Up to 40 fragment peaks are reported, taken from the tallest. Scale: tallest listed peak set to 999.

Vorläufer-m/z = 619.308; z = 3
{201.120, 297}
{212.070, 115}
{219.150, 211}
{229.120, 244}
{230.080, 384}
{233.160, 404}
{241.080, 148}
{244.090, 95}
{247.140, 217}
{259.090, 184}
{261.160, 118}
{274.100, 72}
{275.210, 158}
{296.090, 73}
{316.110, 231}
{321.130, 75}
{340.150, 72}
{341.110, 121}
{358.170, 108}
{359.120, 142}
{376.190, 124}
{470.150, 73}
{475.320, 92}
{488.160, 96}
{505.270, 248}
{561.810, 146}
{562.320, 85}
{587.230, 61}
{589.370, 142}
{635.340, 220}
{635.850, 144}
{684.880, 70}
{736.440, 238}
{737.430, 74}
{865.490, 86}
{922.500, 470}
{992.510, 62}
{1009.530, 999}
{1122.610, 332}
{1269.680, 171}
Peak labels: b3-H2O = 212.070, internal EV = 229.120, b3 = 230.080, internal FL = 261.160, y2 = 275.210, b4-H2O = 341.110, b4 = 359.120, internal EVF = 376.190, b5-H2O = 470.150, y4 = 475.320, b5 = 488.160, y9++ = 505.270, y10++ = 561.810, b6 = 587.230, y5 = 589.370, y11++ = 635.340, y12++ = 684.880, y6 = 736.440, y7 = 865.490, y8 = 922.500, y9-NH3 = 992.510, y9 = 1009.530, y10 = 1122.610, y11 = 1269.680
Matches:
  DGGEEVFLSGEFNSLKK (prob. 0.99)
Mods: none
Molecular formula: C82H126N20O29
Monoisotopic mass: 1854.9000 Da
Share of listed intensity explained: 66%
Bond coverage: 12 of 16
Protein match: 2,4-dienoyl-CoA reductase [(3E)-enoyl-CoA-producing], mitochondrial (Decr1, Q64591)
Position in protein: 300-316
Taxon: Rattus norvegicus
Precursor neutral mass: 1854.902 Da
Termini: one end was not made by the enzyme
Stretches of unproven order: D1-G3, S14-L15

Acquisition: Organism: Rattus norvegicus. The digesting enzyme was trypsin. Note that the instrument was Q Exactive HF-X.